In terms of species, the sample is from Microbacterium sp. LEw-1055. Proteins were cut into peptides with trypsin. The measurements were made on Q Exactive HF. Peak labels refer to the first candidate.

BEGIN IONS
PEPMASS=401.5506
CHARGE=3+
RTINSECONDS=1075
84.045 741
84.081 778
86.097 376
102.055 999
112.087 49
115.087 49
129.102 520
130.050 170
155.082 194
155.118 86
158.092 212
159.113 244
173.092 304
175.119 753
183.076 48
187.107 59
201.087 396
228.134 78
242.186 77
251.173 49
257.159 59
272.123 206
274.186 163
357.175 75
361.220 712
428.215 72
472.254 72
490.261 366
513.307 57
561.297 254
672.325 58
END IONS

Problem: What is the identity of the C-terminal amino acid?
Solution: R (arginine).

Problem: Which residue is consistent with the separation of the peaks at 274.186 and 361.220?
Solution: Gap: 87.034 | Match: serine (S) | Residue mass: 87.032

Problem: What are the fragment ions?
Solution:
175.119 y1+
274.186 y2+
361.220 y3+
490.261 y4+
561.297 y5+
242.186 b2+
513.307 b5+
257.159 b5++
158.092 y1-NH3+
472.254 y4-H2O+
672.325 y6-H2O+
272.123 AEA internal
84.045 E-H2O immonium
84.081 K-NH3 immonium
86.097 L/I immonium
102.055 E immonium
112.087 R-NH3 immonium

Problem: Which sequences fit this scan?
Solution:
  LKAEAEAESVR (0.98)

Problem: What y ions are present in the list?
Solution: y1, y2, y3, y4 and y5.

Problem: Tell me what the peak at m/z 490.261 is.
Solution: The identity of the m/z 490.261 peak is y4+: the last 4 residues (ESVR), charge 1+.

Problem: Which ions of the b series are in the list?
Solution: b2 and b5.

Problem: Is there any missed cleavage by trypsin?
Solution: Cleavage did not occur after K2; the total is 1.